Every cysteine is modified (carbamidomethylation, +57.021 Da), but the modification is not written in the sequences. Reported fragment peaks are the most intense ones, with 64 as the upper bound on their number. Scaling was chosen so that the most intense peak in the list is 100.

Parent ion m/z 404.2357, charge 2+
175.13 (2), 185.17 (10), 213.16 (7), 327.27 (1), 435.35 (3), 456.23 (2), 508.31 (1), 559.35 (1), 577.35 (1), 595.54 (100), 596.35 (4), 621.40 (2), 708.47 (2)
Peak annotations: 595.54: y5+; 213.16: b2+ +VI; 185.17: a2+; 596.35: y5+ isotope
Sequences that fit:
* VISTLM[+15.9949]K (98%)
Monoisotopic mass: 806.4572 Da
Error: -0.4 ppm
Explained intensity: 89%
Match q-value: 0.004
Protein match: Uncharacterized protein (Bd2871, Q6MJB0)
Order not fixed by the main ion series: V1-I2, S3-K7

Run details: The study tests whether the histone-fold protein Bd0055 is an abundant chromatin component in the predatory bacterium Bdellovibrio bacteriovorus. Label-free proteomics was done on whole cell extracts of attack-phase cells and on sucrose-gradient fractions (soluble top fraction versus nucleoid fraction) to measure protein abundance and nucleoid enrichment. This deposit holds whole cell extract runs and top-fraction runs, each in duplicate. Conditions of this sample: organism: Bdellovibrio bacteriovorus; material: cells; extract: sucrose gradient top fraction (soluble cytosolic proteins); method: LTQ Orbitrap Velos, CID, 120 min stepped gradient. Proteins were proteolysed with trypsin. Fragmentation = CID. Fragment tolerance: 0.5 m/z.